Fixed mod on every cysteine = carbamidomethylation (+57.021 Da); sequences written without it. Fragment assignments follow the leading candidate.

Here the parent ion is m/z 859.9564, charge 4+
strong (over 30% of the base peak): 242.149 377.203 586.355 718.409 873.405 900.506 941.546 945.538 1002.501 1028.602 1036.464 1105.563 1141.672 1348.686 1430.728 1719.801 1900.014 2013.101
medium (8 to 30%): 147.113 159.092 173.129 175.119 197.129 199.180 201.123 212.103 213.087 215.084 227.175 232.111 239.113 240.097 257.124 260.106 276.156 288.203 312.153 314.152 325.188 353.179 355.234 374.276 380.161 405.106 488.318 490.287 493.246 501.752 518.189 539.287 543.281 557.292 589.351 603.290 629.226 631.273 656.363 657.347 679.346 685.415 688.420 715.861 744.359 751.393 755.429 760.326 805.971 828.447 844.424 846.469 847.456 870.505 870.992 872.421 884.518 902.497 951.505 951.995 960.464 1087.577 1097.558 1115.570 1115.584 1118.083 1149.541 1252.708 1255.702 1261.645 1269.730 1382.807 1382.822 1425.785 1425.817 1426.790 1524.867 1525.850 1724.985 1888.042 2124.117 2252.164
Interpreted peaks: 147.113 [y1 +K] | 374.276 [y3 +VK] | 586.355 [y5 +PD] | 685.415 [y6 +V] | 884.518 [y8 +AQ] | 941.546 [y9 +G] | 1141.672 [y11 +SL] | 1255.702 [y12 +N] | 1425.817 [y14 +GL] | 1524.867 [y15 +V] | 1724.985 [y17 +SI] | 1888.042 [y18 +Y] | 543.281 [b5] | 1002.501 [b9] | 501.752 [b9^2] | 1115.584 [b10 +L] | 1097.558 [b31^3] | 493.246 [b9-NH3^2]
Candidate peptides:
1. ASLDRPFTNLESAFYSIVGLNSLGAQVPDVKK (strong)
Bond coverage: 15 of 31
Precursor neutral mass: 3435.796 Da
Order not shown by the fragments: A1-R5, P6-N9, E11-F14, S16-I17, G19-L20, S22-L23, A25-Q26, P28-D29, V30-K31

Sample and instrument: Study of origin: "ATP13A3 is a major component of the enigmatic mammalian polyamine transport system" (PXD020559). The material is from Cricetulus griseus. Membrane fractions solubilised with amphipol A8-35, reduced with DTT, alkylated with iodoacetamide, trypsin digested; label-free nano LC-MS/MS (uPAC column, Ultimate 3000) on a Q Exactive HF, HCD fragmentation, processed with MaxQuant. Sample details: strain: CHO cells; material: cells; extract: membrane fraction. The digesting enzyme was trypsin. Spectrometer: Q Exactive HF. Peaks come from MaxQuant's processed lists, in which most multiply charged fragments are given as 1+.